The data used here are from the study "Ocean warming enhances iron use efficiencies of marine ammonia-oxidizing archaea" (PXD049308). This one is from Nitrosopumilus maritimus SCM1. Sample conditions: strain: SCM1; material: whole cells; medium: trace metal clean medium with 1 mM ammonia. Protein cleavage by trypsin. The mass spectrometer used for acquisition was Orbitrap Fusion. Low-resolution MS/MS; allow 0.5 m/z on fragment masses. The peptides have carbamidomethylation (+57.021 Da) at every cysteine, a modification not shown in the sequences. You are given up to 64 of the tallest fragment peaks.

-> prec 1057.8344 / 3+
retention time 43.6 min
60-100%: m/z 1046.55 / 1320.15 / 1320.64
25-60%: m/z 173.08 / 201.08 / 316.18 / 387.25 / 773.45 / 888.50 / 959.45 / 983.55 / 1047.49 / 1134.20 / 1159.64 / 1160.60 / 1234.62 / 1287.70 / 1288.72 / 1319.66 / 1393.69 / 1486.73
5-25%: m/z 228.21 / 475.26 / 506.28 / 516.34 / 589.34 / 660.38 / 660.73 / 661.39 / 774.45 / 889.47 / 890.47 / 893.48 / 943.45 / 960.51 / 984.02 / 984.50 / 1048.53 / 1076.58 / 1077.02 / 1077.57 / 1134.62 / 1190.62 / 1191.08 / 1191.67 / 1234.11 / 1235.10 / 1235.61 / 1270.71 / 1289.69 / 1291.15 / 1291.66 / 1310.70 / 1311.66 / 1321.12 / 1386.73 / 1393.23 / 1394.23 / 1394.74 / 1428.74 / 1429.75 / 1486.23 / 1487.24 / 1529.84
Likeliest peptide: TVDAFGNSLDSVSVDQQVQISADLANGQDR + a sodium ion in place of a proton (+21.982 Da) (site open), 90%
From protein: Uncharacterized protein (Nmar_1547, A9A4Y9)
Position in protein: 1631-1660
Organism: Nitrosopumilus maritimus
Precursor neutral mass: 3170.481 Da
Explained peaks: a2+ at 173.08, b2+ at 201.08, b3+ at 316.18, b4+ at 387.25, y4+ at 475.26, a5+ at 506.28, b5-H2O+ at 516.34, y5+ at 589.34, y6+ at 660.38, y7+ at 773.45, y8+ at 888.50, y8+ isotope at 889.47, b17++ at 893.48, y9+ at 959.45, y9+ isotope at 960.51, y18++ at 983.55, y10+ at 1046.55, y10+ isotope at 1047.49, y20++ at 1076.58, y21++ at 1134.20, y11+ at 1159.64, y11+ isotope at 1160.60, y22++ at 1190.62, y23++ at 1234.11, y12-NH3+ at 1270.71, y12+ at 1287.70, y12+ isotope at 1288.72, y24++ at 1291.15, y25-H2O++ at 1310.70, y25++ at 1319.66, y13+ at 1386.73, y26++ at 1393.23, y27++ at 1428.74, y28++ at 1486.23, b15+ at 1529.84